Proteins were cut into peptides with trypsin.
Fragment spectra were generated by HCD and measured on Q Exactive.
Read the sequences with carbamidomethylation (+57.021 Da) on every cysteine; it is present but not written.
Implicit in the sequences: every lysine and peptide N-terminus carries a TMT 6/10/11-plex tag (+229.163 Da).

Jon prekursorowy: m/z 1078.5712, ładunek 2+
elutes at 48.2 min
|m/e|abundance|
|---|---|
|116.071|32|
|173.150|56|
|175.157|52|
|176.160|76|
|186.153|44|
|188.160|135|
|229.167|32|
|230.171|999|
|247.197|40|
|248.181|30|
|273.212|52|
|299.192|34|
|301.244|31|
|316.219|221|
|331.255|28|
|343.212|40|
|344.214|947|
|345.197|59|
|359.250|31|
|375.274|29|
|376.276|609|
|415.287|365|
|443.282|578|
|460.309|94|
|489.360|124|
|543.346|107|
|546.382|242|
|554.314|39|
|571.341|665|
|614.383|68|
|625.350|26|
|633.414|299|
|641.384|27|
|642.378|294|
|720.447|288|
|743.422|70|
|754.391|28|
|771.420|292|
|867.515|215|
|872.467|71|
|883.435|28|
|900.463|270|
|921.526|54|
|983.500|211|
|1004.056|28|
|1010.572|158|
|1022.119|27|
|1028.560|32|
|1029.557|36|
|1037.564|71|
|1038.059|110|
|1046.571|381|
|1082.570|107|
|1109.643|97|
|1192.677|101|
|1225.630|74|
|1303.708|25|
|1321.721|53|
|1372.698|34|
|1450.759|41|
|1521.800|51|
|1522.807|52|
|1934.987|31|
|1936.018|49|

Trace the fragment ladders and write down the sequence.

Precursor m/z = 1078.5712, charge = 2+, neutral mass = 2155.128 Da.

Series: y; read from: C-terminus; start: water plus a proton (19.018):
y1 376.276: +357.258 = K(+229.16)
y2 489.360: +113.084 = L/I
y3 546.382: +57.022 = G
y4 633.414: +87.032 = S
y5 720.447: +87.033 = S
y6 867.515: +147.068 = F
y7 1010.572: +143.057 = E(+14.02)
y8 1109.643: +99.071 = V
From the end of the y ladder to the whole peptide (MH+): 1046.49 = an open gap

b series, N-terminal residue first, counted from a proton (1.007):
b1 344.214: +343.207 = N with the terminal +229.16
b2 443.282: +99.068 = V
b3 571.341: +128.059 = Q
b4 642.378: +71.037 = A
b5 771.420: +129.042 = E
b6 900.463: +129.043 = E

From b 900.463, y 1109.643 and the neutral mass: 147.04 = M(+15.99)

Calculated mass 2155.124 Da; matched peptide NVQAEEM[Oxidation]VE[Methyl]FSSGLK. The masses do not tell L from I, so that choice is not read from the ladders.

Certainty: 0.90
Marked peaks: tag ion at 230.17; a1 at 316.22; b1 at 344.21; y1-NH3 at 359.25; y1 at 376.28; a2 at 415.29; b2 at 443.28; y2 at 489.36; a3 at 543.35; y3 at 546.38; b3-NH3 at 554.31; b3 at 571.34; a4 at 614.38; b4-NH3 at 625.35; y4 at 633.41; b4 at 642.38; y5 at 720.45; a5 at 743.42; b5-NH3 at 754.39; b5 at 771.42; y6 at 867.52; a6 at 872.47; b6-NH3 at 883.44; b6 at 900.46; b7-CH4SO at 983.50; y7 at 1010.57; parent-CH4SO++ at 1046.57; b8-CH4SO at 1082.57; y8 at 1109.64; y9-CH4SO at 1192.68; b9-CH4SO at 1225.63; y10-CH4SO at 1321.72; b10-CH4SO at 1372.70; y11-CH4SO at 1450.76; y12-CH4SO at 1521.80; y12-CH4SO iso1 at 1522.81